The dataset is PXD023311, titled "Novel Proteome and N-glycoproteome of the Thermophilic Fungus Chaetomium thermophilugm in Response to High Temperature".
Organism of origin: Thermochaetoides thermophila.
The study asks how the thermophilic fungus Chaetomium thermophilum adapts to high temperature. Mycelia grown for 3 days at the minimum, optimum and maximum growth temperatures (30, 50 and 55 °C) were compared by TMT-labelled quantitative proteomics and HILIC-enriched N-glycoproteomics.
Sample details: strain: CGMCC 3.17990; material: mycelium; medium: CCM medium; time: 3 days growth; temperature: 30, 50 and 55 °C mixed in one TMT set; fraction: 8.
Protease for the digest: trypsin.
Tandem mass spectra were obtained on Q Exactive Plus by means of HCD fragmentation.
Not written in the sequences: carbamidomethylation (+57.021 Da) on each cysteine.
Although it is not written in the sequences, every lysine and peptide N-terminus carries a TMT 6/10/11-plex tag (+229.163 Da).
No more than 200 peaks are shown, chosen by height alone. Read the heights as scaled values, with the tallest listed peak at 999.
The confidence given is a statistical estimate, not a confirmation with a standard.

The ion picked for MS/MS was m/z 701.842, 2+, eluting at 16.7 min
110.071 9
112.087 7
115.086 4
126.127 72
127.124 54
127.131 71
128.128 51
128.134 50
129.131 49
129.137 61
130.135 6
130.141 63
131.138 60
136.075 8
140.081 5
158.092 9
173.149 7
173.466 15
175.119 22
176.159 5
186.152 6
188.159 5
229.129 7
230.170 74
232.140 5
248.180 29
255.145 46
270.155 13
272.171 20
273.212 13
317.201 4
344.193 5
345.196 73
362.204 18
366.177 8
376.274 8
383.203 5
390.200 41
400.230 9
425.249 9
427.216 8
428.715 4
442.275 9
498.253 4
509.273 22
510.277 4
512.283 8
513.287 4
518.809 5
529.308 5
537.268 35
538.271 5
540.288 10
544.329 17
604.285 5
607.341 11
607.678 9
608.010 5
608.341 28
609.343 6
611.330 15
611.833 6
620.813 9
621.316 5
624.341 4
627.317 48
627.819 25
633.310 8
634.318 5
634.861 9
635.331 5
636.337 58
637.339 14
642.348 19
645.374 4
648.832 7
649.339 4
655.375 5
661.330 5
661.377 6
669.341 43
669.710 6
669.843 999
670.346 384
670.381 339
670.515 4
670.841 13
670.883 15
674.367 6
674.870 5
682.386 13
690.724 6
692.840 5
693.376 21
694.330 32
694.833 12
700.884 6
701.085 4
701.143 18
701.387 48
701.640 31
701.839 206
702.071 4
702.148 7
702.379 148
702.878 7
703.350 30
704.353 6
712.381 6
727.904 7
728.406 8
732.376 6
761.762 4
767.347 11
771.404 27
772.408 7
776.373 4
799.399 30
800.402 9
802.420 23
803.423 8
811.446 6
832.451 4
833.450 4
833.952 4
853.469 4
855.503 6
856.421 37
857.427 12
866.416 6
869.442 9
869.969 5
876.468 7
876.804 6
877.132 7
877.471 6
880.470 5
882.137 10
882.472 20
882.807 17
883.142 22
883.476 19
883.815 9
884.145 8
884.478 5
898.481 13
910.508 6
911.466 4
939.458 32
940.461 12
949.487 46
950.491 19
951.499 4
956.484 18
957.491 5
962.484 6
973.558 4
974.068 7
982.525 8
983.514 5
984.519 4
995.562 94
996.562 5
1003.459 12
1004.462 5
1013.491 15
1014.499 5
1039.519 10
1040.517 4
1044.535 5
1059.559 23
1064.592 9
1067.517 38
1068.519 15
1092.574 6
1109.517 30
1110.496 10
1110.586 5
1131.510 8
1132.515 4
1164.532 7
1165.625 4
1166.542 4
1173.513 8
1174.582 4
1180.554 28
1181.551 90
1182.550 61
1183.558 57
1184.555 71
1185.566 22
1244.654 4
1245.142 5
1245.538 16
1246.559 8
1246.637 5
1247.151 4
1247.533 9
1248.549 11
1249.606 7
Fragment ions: 175.119 y1 +R, 272.171 y2 +P, 400.230 y3 +Q, 604.285 y5 +GM(ox), 767.347 y6 +Y, 866.416 y7 +V, 1013.491 y8 +F, 390.200 b1 +C, 537.268 b2 +F, 636.337 b3 +V, 799.399 b4 +Y, 856.421 b5 +G, 1003.459 b6 +M(ox), 1131.510 b7 +Q, 158.092 y1-NH3, 255.145 y2-NH3, 383.203 y3-NH3, 540.288 y5-CH4SO, 703.350 y6-CH4SO, 802.420 y7-CH4SO, 949.487 y8-CH4SO, 939.458 b6-CH4SO, 1067.517 b7-CH4SO, 362.204 a1, 509.273 a2, 608.341 a3, 771.404 a4, 669.843 precursor-CH4SO²⁺, 692.840 precursor-H2O²⁺, 701.839 precursor²⁺, 112.087 Imm-R-NH3, 136.075 Imm-Y, 230.170 whole tag, 126.127 reporter, 127.124 reporter, 127.131 reporter, 128.128 reporter, 128.134 reporter, 129.131 reporter, 129.137 reporter, 130.135 reporter, 130.141 reporter, 131.138 reporter, 510.277 a2 iso1, 538.271 b2 iso1, 609.343 a3 iso1, 637.339 b3 iso1, 670.346 precursor-CH4SO²⁺ iso1, 670.841 precursor-CH4SO²⁺ iso2, 704.353 y6-CH4SO iso1, 772.408 a4 iso1, 800.402 b4 iso1, 803.423 y7-CH4SO iso1, 857.427 b5 iso1, 940.461 b6-CH4SO iso1, 950.491 y8-CH4SO iso1, 951.499 y8-CH4SO iso2, 1004.462 b6 iso1, 1014.499 y8 iso1, 1068.519 b7-CH4SO iso1, 1132.515 b7 iso1
Proposed peptide: CFVYGM(ox)QPR
Confidence: 90%
Not ruled out: none
PTMs: oxidation on M6; Matched intensity: 58%; Cleavages seen: 8 of 8; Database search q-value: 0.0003; Protein match: ATP citrate synthase (CTHT_0015950, G0S246); Position in protein: 44-52; Neutral mass: 1401.669 Da; Order not shown by the fragments: none